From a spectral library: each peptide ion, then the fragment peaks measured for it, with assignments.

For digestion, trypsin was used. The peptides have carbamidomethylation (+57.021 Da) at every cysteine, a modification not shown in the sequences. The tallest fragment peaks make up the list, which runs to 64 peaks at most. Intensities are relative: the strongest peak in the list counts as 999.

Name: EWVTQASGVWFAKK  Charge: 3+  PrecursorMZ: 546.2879
m/z = 611.832; relInt = 999; id = y11++
m/z = 993.549; relInt = 986; id = y9
m/z = 230.113; relInt = 840; id = internal TQ
m/z = 270.123; relInt = 808
m/z = 298.118; relInt = 710; id = b2-H2O
m/z = 922.515; relInt = 698; id = y8
m/z = 552.798; relInt = 656; id = y10-NH3++
m/z = 679.394; relInt = 608; id = y5
m/z = 129.102; relInt = 539; id = y1-H2O
m/z = 661.369; relInt = 483; id = y12++
m/z = 552.301; relInt = 461; id = y10-H2O++
m/z = 130.065; relInt = 454
m/z = 288.134; relInt = 430; id = a2
m/z = 835.480; relInt = 375; id = y7
m/z = 157.060; relInt = 363
m/z = 201.123; relInt = 362; id = internal VT
m/z = 493.312; relInt = 347; id = y4
m/z = 159.091; relInt = 347; id = immonium W
m/z = 497.280; relInt = 337; id = y9++
m/z = 147.113; relInt = 334; id = y1
m/z = 120.081; relInt = 310; id = immonium F
m/z = 173.128; relInt = 289; id = internal VT-CO
m/z = 119.082; relInt = 283
m/z = 280.107; relInt = 279
m/z = 561.308; relInt = 266; id = y10++
m/z = 585.309; relInt = 263
m/z = 187.087; relInt = 244
m/z = 132.081; relInt = 220
m/z = 275.208; relInt = 219; id = y2
m/z = 316.129; relInt = 217; id = b2
m/z = 346.243; relInt = 216; id = y3
m/z = 301.151; relInt = 211; id = internal TQA
m/z = 397.188; relInt = 177; id = b3-H2O
m/z = 195.076; relInt = 176
m/z = 200.139; relInt = 167; id = internal AK
m/z = 498.225; relInt = 160
m/z = 461.761; relInt = 154; id = y8++
m/z = 311.170; relInt = 147
m/z = 1121.611; relInt = 136; id = y10
m/z = 398.199; relInt = 134
m/z = 136.076; relInt = 129
m/z = 1104.578; relInt = 127; id = y10-NH3
m/z = 212.103; relInt = 123; id = internal TQ-H2O
m/z = 602.826; relInt = 114; id = y11-H2O++
m/z = 130.086; relInt = 111; id = y1-NH3
m/z = 183.113; relInt = 103; id = internal VT-H2O
m/z = 369.192; relInt = 100
m/z = 480.222; relInt = 99
m/z = 778.458; relInt = 99; id = y6
m/z = 652.361; relInt = 96; id = y12-H2O++
m/z = 648.312; relInt = 92
m/z = 572.798; relInt = 86
m/z = 175.119; relInt = 77
m/z = 340.199; relInt = 75; id = y5++
m/z = 499.237; relInt = 74
m/z = 159.077; relInt = 53; id = internal AS
m/z = 975.521; relInt = 47
m/z = 143.118; relInt = 45
m/z = 200.103; relInt = 44; id = internal QA
m/z = 153.065; relInt = 43
m/z = 543.294; relInt = 42
m/z = 593.816; relInt = 41
m/z = 258.160; relInt = 40
m/z = 170.060; relInt = 40
Estimated probability: 0.99

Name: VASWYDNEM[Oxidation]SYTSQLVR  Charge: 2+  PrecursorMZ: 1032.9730
m/z = 1458.647; relInt = 999; id = y12
m/z = 159.092; relInt = 897; id = immonium W
m/z = 953.506; relInt = 882; id = y8
m/z = 703.410; relInt = 851; id = y6
m/z = 1621.711; relInt = 783; id = y13
m/z = 175.119; relInt = 760; id = y1
m/z = 1100.544; relInt = 653; id = y9
m/z = 1394.656; relInt = 623; id = y12-CH4SO
m/z = 274.118; relInt = 593; id = internal SW
m/z = 602.362; relInt = 580; id = y5
m/z = 1343.614; relInt = 538; id = y11
m/z = 944.440; relInt = 493
m/z = 1557.730; relInt = 459
m/z = 1036.554; relInt = 408
m/z = 246.124; relInt = 401; id = internal SW-CO
m/z = 387.270; relInt = 389; id = y3
m/z = 1279.631; relInt = 383; id = y11-CH4SO
m/z = 880.433; relInt = 378
m/z = 866.488; relInt = 363; id = y7
m/z = 258.145; relInt = 349; id = b3
m/z = 1229.579; relInt = 325; id = y10
m/z = 274.188; relInt = 322; id = y2
m/z = 204.086; relInt = 311
m/z = 1541.673; relInt = 298
m/z = 1165.561; relInt = 273
m/z = 416.227; relInt = 271
m/z = 171.113; relInt = 268; id = b2
m/z = 1101.530; relInt = 261
m/z = 1419.595; relInt = 244
m/z = 515.328; relInt = 242; id = y4
m/z = 1558.710; relInt = 241
m/z = 1605.671; relInt = 241
m/z = 426.212; relInt = 225; id = b4-H2O
m/z = 1043.496; relInt = 222
m/z = 1441.627; relInt = 221; id = y12-NH3
m/z = 201.123; relInt = 215
m/z = 1355.599; relInt = 211
m/z = 589.271; relInt = 203; id = b5-H2O
m/z = 1023.980; relInt = 199; id = precursor-H2O++
m/z = 1259.557; relInt = 197
m/z = 186.088; relInt = 192
m/z = 943.457; relInt = 192
m/z = 147.112; relInt = 184
m/z = 935.484; relInt = 181; id = y8-H2O
m/z = 1023.503; relInt = 167
m/z = 173.129; relInt = 153
m/z = 464.228; relInt = 111
m/z = 1037.540; relInt = 109
m/z = 266.125; relInt = 108
m/z = 227.175; relInt = 103
m/z = 1195.580; relInt = 103
m/z = 1172.551; relInt = 100
m/z = 480.223; relInt = 98
m/z = 867.473; relInt = 97
m/z = 159.078; relInt = 95; id = internal AS
m/z = 948.392; relInt = 94
m/z = 1440.643; relInt = 92; id = y12-H2O
m/z = 1280.613; relInt = 92
m/z = 979.495; relInt = 91
m/z = 904.405; relInt = 90; id = y14++
m/z = 345.155; relInt = 88; id = internal ASW
m/z = 1015.446; relInt = 87
m/z = 187.087; relInt = 85
m/z = 740.375; relInt = 83
Estimated probability: 0.99

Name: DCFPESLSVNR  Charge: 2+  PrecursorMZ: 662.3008
m/z = 901.473; relInt = 999; id = y8
m/z = 120.081; relInt = 543; id = immonium F
m/z = 276.065; relInt = 535; id = b2
m/z = 511.288; relInt = 522
m/z = 136.076; relInt = 516
m/z = 292.129; relInt = 479
m/z = 181.097; relInt = 243
m/z = 133.061; relInt = 220
m/z = 1031.557; relInt = 209
m/z = 932.487; relInt = 204
m/z = 129.102; relInt = 189
m/z = 332.124; relInt = 188
m/z = 967.555; relInt = 185
m/z = 1048.537; relInt = 183; id = y9
m/z = 451.240; relInt = 168; id = y8++
m/z = 868.488; relInt = 153
m/z = 272.172; relInt = 147
m/z = 751.398; relInt = 144
m/z = 675.380; relInt = 133; id = y6
m/z = 850.470; relInt = 128
m/z = 1021.567; relInt = 113
m/z = 275.102; relInt = 104
m/z = 248.070; relInt = 98; id = a2
m/z = 475.261; relInt = 97; id = y4
m/z = 924.514; relInt = 97
m/z = 147.113; relInt = 97
m/z = 804.421; relInt = 93; id = y7
m/z = 215.139; relInt = 86
m/z = 175.119; relInt = 79; id = y1
m/z = 664.363; relInt = 79
m/z = 358.209; relInt = 78
m/z = 524.774; relInt = 73; id = y9++
m/z = 259.038; relInt = 66
m/z = 422.238; relInt = 61
m/z = 227.102; relInt = 59
m/z = 385.255; relInt = 59
m/z = 627.380; relInt = 56
m/z = 284.160; relInt = 56
m/z = 463.263; relInt = 55
m/z = 462.760; relInt = 55
m/z = 588.344; relInt = 54; id = y5
m/z = 201.123; relInt = 53
m/z = 187.144; relInt = 49
m/z = 110.071; relInt = 44
m/z = 391.197; relInt = 44
m/z = 979.504; relInt = 44
m/z = 925.505; relInt = 42
m/z = 514.295; relInt = 41
m/z = 213.088; relInt = 41
m/z = 130.086; relInt = 41
m/z = 650.344; relInt = 41
m/z = 884.440; relInt = 40; id = y8-NH3
m/z = 189.087; relInt = 40
m/z = 423.131; relInt = 39; id = b3
m/z = 244.092; relInt = 39
m/z = 101.071; relInt = 38
m/z = 129.066; relInt = 36
m/z = 537.262; relInt = 36
m/z = 243.134; relInt = 24
m/z = 275.172; relInt = 24
m/z = 181.060; relInt = 23
m/z = 171.076; relInt = 23
m/z = 571.309; relInt = 23
m/z = 289.161; relInt = 22; id = y2
Estimated probability: 0.99

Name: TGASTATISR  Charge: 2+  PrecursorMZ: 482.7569
m/z = 159.076; relInt = 999; id = b2
m/z = 129.102; relInt = 515
m/z = 147.113; relInt = 442
m/z = 735.396; relInt = 438; id = y7
m/z = 230.113; relInt = 330; id = b3
m/z = 175.119; relInt = 307; id = y1
m/z = 84.081; relInt = 282
m/z = 547.318; relInt = 282; id = y5
m/z = 648.366; relInt = 266; id = y6
m/z = 130.086; relInt = 239
m/z = 70.066; relInt = 236
m/z = 74.061; relInt = 228; id = a1
m/z = 131.081; relInt = 223; id = a2
m/z = 86.097; relInt = 187; id = immonium L/I
m/z = 476.283; relInt = 166; id = y4
m/z = 806.436; relInt = 146; id = y8
m/z = 473.749; relInt = 140; id = precursor-H2O++
m/z = 173.092; relInt = 136; id = internal TA
m/z = 687.393; relInt = 128
m/z = 136.076; relInt = 126
m/z = 72.081; relInt = 125
m/z = 102.055; relInt = 125
m/z = 315.681; relInt = 116; id = y6-H2O++
m/z = 816.431; relInt = 110
m/z = 258.144; relInt = 102
m/z = 235.118; relInt = 98
m/z = 407.228; relInt = 96
m/z = 299.135; relInt = 94; id = b4-H2O
m/z = 155.081; relInt = 88; id = internal TA-H2O
m/z = 185.092; relInt = 87
m/z = 201.086; relInt = 83
m/z = 863.452; relInt = 80; id = y9
m/z = 84.045; relInt = 76
m/z = 120.081; relInt = 74
m/z = 717.389; relInt = 72; id = y7-H2O
m/z = 699.378; relInt = 70
m/z = 382.173; relInt = 70
m/z = 466.270; relInt = 58
m/z = 262.151; relInt = 44; id = y2
m/z = 240.133; relInt = 43
m/z = 659.390; relInt = 39
m/z = 217.134; relInt = 39
m/z = 473.258; relInt = 39
m/z = 467.720; relInt = 38
m/z = 112.087; relInt = 36; id = immonium R-NH3
m/z = 616.357; relInt = 36
m/z = 556.307; relInt = 34
m/z = 127.087; relInt = 34
m/z = 129.066; relInt = 32; id = internal GA
m/z = 503.275; relInt = 32
m/z = 350.191; relInt = 32
m/z = 464.744; relInt = 30
m/z = 389.197; relInt = 29
m/z = 233.129; relInt = 29
m/z = 504.236; relInt = 29
m/z = 212.103; relInt = 29; id = b3-H2O
m/z = 101.071; relInt = 28; id = internal GA-CO
m/z = 712.369; relInt = 28
m/z = 375.235; relInt = 27; id = y3
m/z = 788.433; relInt = 27; id = y8-H2O
m/z = 200.140; relInt = 27
m/z = 577.772; relInt = 26
m/z = 777.392; relInt = 25
m/z = 347.191; relInt = 24
Estimated probability: 0.99

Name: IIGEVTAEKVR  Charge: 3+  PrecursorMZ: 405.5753
m/z = 136.076; relInt = 999
m/z = 86.097; relInt = 882; id = immonium L/I
m/z = 120.081; relInt = 376
m/z = 129.102; relInt = 334
m/z = 147.113; relInt = 287
m/z = 283.143; relInt = 212
m/z = 498.254; relInt = 211
m/z = 645.326; relInt = 167
m/z = 84.081; relInt = 163; id = immonium K-NH3
m/z = 199.180; relInt = 139; id = a2
m/z = 248.160; relInt = 126
m/z = 494.776; relInt = 105; id = y9++
m/z = 130.086; relInt = 104
m/z = 703.411; relInt = 102; id = y6
m/z = 175.119; relInt = 100; id = y1
m/z = 207.112; relInt = 99
m/z = 157.133; relInt = 98
m/z = 557.752; relInt = 91
m/z = 143.118; relInt = 84
m/z = 345.214; relInt = 80
m/z = 201.123; relInt = 80
m/z = 525.251; relInt = 80
m/z = 187.072; relInt = 80
m/z = 171.113; relInt = 79
m/z = 173.128; relInt = 70
m/z = 185.128; relInt = 69
m/z = 166.086; relInt = 69
m/z = 102.056; relInt = 68; id = immonium E
m/z = 159.076; relInt = 66
m/z = 191.117; relInt = 65
m/z = 173.091; relInt = 65
m/z = 524.748; relInt = 64
m/z = 231.097; relInt = 61
m/z = 574.327; relInt = 61
m/z = 551.317; relInt = 60; id = y10++
m/z = 755.364; relInt = 59
m/z = 483.732; relInt = 57
m/z = 352.207; relInt = 56; id = y6++
m/z = 249.122; relInt = 55
m/z = 484.240; relInt = 53
m/z = 602.360; relInt = 53; id = y5
m/z = 84.045; relInt = 50; id = immonium E-H2O
m/z = 147.044; relInt = 50
m/z = 104.053; relInt = 49
m/z = 483.233; relInt = 49
m/z = 477.262; relInt = 48
m/z = 578.314; relInt = 46
m/z = 458.260; relInt = 45
m/z = 433.703; relInt = 43
m/z = 235.108; relInt = 43
m/z = 187.144; relInt = 43
m/z = 884.406; relInt = 43
m/z = 557.251; relInt = 42
m/z = 185.165; relInt = 42
m/z = 110.071; relInt = 42
m/z = 101.071; relInt = 42
m/z = 251.102; relInt = 42
m/z = 411.222; relInt = 40
m/z = 183.113; relInt = 40
m/z = 170.060; relInt = 39
m/z = 627.317; relInt = 39
m/z = 802.474; relInt = 38; id = y7
m/z = 260.197; relInt = 38
m/z = 516.243; relInt = 38
Estimated probability: 0.98